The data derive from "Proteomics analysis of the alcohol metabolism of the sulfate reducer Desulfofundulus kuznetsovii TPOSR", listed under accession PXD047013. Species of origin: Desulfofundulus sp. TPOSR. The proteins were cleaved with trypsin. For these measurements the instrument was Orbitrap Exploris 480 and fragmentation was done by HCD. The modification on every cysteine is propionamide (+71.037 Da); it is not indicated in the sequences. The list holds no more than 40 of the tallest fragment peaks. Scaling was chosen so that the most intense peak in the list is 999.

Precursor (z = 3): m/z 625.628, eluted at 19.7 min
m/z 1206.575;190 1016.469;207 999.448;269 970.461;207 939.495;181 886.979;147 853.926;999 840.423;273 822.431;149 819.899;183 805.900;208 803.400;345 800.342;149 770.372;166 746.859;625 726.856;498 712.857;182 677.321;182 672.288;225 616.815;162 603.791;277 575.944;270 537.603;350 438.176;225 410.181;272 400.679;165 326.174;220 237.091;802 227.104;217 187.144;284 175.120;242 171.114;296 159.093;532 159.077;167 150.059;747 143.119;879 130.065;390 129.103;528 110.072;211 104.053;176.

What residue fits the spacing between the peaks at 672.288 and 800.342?
The separation is 128.054, consistent with glutamine (Q) at residue mass 128.059.

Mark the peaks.
y1 150.059, y2 237.091, b4 438.176, b6 672.288, b7 800.342, b7^2 400.679, b9 999.448, b12^2 677.321, b13^2 726.856, b14^2 819.899, b11-H2O 1206.575, b11-H2O^2 603.791, a2 159.077, a4 410.181, int. PEV 326.174, M immonium 104.053, H immonium 110.072, W immonium 159.093

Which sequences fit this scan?
GENHPHQAQKPEVWSM (confidence 99%)

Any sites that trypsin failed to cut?
Count: 0.

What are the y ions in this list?
y1 and y2.

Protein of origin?
Large ribosomal subunit protein uL13 (rplM, A0A1M6GB11, Desulfofundulus thermosubterraneus), residues 128 to 143.

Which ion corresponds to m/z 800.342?
The identity of the m/z 800.342 peak is b7: the first 7 residues (GENHPHQ), charge 1+.